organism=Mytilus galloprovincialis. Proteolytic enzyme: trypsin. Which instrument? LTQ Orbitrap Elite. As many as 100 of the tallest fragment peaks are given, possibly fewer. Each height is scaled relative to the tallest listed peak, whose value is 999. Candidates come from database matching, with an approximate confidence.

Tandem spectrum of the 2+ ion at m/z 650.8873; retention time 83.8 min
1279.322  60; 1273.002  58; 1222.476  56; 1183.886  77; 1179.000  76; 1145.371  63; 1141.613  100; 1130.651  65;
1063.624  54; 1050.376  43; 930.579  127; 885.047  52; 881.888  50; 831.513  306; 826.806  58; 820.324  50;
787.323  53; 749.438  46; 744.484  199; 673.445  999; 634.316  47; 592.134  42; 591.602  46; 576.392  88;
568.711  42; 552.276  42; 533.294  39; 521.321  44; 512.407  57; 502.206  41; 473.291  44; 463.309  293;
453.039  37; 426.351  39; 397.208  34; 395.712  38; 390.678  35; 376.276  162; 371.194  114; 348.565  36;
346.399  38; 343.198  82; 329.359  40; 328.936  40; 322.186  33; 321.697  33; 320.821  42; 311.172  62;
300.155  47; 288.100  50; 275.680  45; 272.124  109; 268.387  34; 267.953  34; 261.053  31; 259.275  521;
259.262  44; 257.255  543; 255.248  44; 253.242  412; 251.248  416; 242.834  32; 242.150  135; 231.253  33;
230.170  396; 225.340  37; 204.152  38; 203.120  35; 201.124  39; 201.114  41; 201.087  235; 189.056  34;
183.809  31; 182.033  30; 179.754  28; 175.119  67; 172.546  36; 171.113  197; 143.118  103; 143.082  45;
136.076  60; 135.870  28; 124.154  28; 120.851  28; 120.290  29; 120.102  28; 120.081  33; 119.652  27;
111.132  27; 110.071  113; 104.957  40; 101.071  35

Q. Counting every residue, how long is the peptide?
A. The peptide has 11 residues.

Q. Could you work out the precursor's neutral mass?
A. Multiplying (m/z − 1.00728) by 2 gives a neutral mass of 1299.760 Da.

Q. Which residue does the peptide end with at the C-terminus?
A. Lysine, written K.

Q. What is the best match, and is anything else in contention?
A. VAAEVSAPLSK(+229.16)
Confidence in the match: 99%

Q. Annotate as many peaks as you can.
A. 143.118: a2 | 171.113: b2 | 230.170: whole tag | 242.150: b3 | 272.124: int. AAE | 300.155: int. AEV | 343.198: a4 | 371.194: b4 | 376.276: y1 | 463.309: y2 | 576.392: y3 | 673.445: y4 | 744.484: y5 | 831.513: y6 | 930.579: y7